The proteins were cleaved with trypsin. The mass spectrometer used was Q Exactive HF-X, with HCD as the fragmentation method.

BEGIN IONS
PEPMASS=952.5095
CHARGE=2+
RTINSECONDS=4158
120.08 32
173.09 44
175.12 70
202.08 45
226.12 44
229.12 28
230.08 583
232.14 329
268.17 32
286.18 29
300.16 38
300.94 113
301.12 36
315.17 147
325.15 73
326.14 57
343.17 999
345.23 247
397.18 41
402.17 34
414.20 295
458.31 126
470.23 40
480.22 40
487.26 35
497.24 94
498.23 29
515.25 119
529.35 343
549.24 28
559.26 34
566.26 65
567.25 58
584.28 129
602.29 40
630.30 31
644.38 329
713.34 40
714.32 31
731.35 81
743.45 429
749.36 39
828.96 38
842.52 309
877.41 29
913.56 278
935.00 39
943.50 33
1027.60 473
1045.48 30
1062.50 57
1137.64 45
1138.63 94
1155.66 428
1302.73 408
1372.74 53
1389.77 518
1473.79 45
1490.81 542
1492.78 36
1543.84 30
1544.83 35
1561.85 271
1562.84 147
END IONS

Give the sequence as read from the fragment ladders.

A precursor at m/z 952.5095 with charge 2+ means a neutral mass of 1903.004 Da.

y series, C-terminal end first, starting from the mass of water plus a proton (19.018):
y1 175.12: +156.10 = R
y2 232.14: +57.02 = G
y3 345.23: +113.09 = L/I
y4 458.31: +113.08 = L/I
y5 529.35: +71.04 = A
y6 644.38: +115.03 = D
y7 743.45: +99.07 = V
y8 842.52: +99.07 = V
y9 913.56: +71.04 = A
y10 1027.60: +114.04 = N
y11 1155.66: +128.06 = Q
y12 1302.73: +147.07 = F
y13 1389.77: +87.04 = S
y14 1490.81: +101.04 = T
y15 1561.85: +71.04 = A
Remaining mass between the last y ion and MH+: 342.16 = a gap that could be R + W

The b ladder begins at 1.007 (a proton) and is read from the N-terminus:
b2 230.08: +229.07 = a gap that could be D + N
b3 343.17: +113.09 = L/I
b4 414.20: +71.03 = A
b5 515.25: +101.05 = T
b6 602.29: +87.04 = S
b7 749.36: +147.07 = F
b8 877.41: +128.05 = Q
b10 1062.50: +185.09 = a gap that could be A + N, or G + Q

Result: [229.07]LATSFQNAVVDALLGR, incomplete where a mass is shown. Each L may be isoleucine.

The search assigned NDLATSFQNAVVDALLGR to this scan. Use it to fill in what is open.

- ND: calculated 229.070, observed 229.07
The peptide's calculated mass is 1902.980 Da.

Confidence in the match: 99%
Labelled peaks:
120.08: imm(F)
173.09: int(AT)
175.12: y1
202.08: a2
229.12: int(DL)
230.08: b2
232.14: y2
268.17: int(LAT-H2O)
286.18: int(LAT)
300.16: int(DLA)
315.17: a3
325.15: b3-H2O
326.14: b3-NH3
343.17: b3
345.23: y3
397.18: b4-NH3
414.20: b4
458.31: y4
487.26: a5
497.24: b5-H2O
498.23: b5-NH3
515.25: b5
529.35: y5
584.28: b6-H2O
602.29: b6
644.38: y6
731.35: b7-H2O
743.45: y7
749.36: b7
828.96: y16-H2O++
842.52: y8
877.41: b8
913.56: y9
943.50: precursor-H2O++
1027.60: y10
1045.48: b10-NH3
1062.50: b10
1138.63: y11-NH3
1155.66: y11
1302.73: y12
1372.74: y13-NH3
1389.77: y13
1473.79: y14-NH3
1490.81: y14
1543.84: y15-H2O
1544.83: y15-NH3
1561.85: y15